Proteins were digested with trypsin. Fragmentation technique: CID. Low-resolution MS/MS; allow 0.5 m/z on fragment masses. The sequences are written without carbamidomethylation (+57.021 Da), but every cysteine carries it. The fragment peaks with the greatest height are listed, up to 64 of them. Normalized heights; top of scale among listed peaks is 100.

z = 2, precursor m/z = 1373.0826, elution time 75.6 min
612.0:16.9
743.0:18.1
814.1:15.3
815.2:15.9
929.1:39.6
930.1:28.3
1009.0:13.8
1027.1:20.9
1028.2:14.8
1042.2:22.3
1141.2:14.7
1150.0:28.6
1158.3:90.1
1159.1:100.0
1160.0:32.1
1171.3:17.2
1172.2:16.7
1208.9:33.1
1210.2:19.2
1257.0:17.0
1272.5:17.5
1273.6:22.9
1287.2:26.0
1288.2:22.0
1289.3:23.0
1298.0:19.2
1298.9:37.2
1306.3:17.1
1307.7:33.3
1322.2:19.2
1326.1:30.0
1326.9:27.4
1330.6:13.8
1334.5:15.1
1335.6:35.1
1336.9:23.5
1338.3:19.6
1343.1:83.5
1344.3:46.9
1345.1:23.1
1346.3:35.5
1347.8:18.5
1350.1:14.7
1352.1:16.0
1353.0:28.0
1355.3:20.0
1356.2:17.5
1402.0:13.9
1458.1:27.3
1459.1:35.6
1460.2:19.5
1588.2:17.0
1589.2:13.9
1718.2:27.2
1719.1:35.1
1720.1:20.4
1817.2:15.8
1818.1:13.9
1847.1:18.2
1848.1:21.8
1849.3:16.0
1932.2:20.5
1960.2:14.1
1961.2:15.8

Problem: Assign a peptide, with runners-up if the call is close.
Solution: AEQTPEELEMEDGDEIDAMLHQTGG (prob. 0.99)

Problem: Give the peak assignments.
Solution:
m/z 612.0: y6
m/z 743.0: y7
m/z 814.1: y8
m/z 929.1: y9
m/z 1042.2: y10
m/z 1171.3: y11
m/z 1718.2: y16
m/z 1208.9: y22++
m/z 1027.1: b9
m/z 1158.3: b10
m/z 1287.2: b11
m/z 1459.1: b13
m/z 1335.6: b24++
m/z 1009.0: b9-H2O
m/z 1141.2: b10-NH3
m/z 930.1: y9 isotope
m/z 1028.2: b9 isotope
m/z 1288.2: b11 isotope
m/z 1460.2: b13 isotope
m/z 1719.1: y16 isotope

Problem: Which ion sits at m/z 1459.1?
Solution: The identity of the m/z 1459.1 peak is b13: the first 13 residues (AEQTPEELEMEDG), charge 1+.

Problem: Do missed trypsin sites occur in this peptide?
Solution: The peptide contains none.